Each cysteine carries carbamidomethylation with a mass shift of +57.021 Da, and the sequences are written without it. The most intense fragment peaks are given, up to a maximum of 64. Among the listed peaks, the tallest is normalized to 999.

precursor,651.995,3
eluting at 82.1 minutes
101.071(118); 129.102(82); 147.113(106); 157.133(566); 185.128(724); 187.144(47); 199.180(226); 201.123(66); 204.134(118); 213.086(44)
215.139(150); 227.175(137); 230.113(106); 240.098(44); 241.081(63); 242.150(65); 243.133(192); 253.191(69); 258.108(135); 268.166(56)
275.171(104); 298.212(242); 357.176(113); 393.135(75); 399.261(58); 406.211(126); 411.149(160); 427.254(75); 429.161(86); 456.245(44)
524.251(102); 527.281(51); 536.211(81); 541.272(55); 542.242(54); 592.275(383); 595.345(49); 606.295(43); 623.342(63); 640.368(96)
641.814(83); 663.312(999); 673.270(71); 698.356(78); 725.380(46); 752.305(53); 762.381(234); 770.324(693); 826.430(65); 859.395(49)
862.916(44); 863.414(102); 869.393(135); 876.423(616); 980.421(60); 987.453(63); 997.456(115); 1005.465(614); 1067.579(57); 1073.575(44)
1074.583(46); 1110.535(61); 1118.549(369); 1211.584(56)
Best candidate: QESTILATLQVPHGCDGK
Estimated probability: 99%
Formula: C82H136N24O29S; Matched intensity: 26%; Bond coverage: 13 of 17; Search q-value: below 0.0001; Precursor neutral mass: 1952.963 Da
Fragment matches:
101.071(118) "a1"; 129.102(82) "y1-H2O"; 147.113(106) "y1"; 157.133(566) "n/a"; 185.128(724) "n/a"; 187.144(47) "n/a"; 199.180(226) "n/a"; 201.123(66) "n/a"; 204.134(118) "y2"; 213.086(44) "n/a"
215.139(150) "n/a"; 227.175(137) "n/a"; 230.113(106) "a2"; 240.098(44) "y4^2+"; 241.081(63) "b2-NH3"; 242.150(65) "n/a"; 243.133(192) "n/a"; 253.191(69) "n/a"; 258.108(135) "b2"; 268.166(56) "n/a"
275.171(104) "n/a"; 298.212(242) "n/a"; 357.176(113) "n/a"; 393.135(75) "n/a"; 399.261(58) "int. TILA"; 406.211(126) "n/a"; 411.149(160) "n/a"; 427.254(75) "n/a"; 429.161(86) "b4-NH3"; 456.245(44) "n/a"
524.251(102) "n/a"; 527.281(51) "n/a"; 536.211(81) "y5"; 541.272(55) "n/a"; 542.242(54) "b5-NH3"; 592.275(383) "n/a"; 595.345(49) "n/a"; 606.295(43) "y11^2+"; 623.342(63) "n/a"; 640.368(96) "n/a"
641.814(83) "y12^2+"; 663.312(999) "n/a"; 673.270(71) "y6"; 698.356(78) "y13^2+"; 725.380(46) "b7-H2O"; 752.305(53) "n/a"; 762.381(234) "n/a"; 770.324(693) "y7"; 826.430(65) "b8-H2O"; 859.395(49) "n/a"
862.916(44) "n/a"; 863.414(102) "n/a"; 869.393(135) "y8"; 876.423(616) "n/a"; 980.421(60) "y9-NH3"; 987.453(63) "n/a"; 997.456(115) "y9"; 1005.465(614) "n/a"; 1067.579(57) "b10-H2O"; 1073.575(44) "n/a"
1074.583(46) "n/a"; 1110.535(61) "y10"; 1118.549(369) "n/a"; 1211.584(56) "y11"
Probably co-isolated: ALLENVAGEMGAK (2+, m/z 651.84): b2 185.13, y3 275.17, b3 298.21, y4 406.21, b4 427.25, y6 592.28, b6 640.37, y7 663.31, y8 762.38, y9 876.42, y10 1005.47, y11 1118.55

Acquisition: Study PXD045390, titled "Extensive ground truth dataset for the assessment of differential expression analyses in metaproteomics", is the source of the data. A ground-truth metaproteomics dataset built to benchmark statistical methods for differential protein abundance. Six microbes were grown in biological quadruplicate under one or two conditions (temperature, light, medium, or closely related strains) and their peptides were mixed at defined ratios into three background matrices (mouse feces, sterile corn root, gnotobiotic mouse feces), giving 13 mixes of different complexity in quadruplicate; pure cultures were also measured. FASP (pure cultures, matrix 1) or S-Trap (matrices 2, 3) lysis and tryptic digestion, C18 desalting; peptides mixed at defined ratios; 1 µg on 75 cm C18 nanoLC, 140 min gradient, Orbitrap Exploris 480 DDA top15. Proteins were subjected to digestion with trypsin. Instrument = Orbitrap Exploris 480; fragmentation = HCD.